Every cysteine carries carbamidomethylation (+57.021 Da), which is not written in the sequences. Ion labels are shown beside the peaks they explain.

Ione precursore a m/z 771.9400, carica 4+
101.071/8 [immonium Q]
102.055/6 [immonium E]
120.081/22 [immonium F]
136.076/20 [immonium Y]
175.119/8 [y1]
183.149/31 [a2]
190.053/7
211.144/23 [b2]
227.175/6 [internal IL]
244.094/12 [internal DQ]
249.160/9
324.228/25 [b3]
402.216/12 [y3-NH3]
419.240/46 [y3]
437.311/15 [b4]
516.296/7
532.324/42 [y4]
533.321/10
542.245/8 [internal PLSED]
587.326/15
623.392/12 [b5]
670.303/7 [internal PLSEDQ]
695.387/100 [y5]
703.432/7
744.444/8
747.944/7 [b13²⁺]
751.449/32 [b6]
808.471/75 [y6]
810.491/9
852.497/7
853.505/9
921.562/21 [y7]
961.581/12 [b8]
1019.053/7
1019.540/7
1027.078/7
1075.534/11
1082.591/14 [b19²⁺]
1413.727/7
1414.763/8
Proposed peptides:
1. PILLWQPIPVHTVPLSEDQLLYLPFR | 99%
Intensity explained: 81%; Protein match: Prostatic acid phosphatase (ACP3, P15309); Protein positions: 134-159; Residues the ladder does not order: P1-I2, P7-I8, P9-V13, P14-Q19, P24-F25

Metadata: Taxon: Homo sapiens. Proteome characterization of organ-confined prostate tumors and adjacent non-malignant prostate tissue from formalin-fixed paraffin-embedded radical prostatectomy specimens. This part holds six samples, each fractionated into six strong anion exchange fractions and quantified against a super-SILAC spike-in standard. Sample details: material: prostate tissue, FFPE radical prostatectomy; extract: whole cell protein extract, FASP digest; method: super-SILAC spike-in, SAX fractionation, Q Exactive. Fragmentation was carried out by HCD.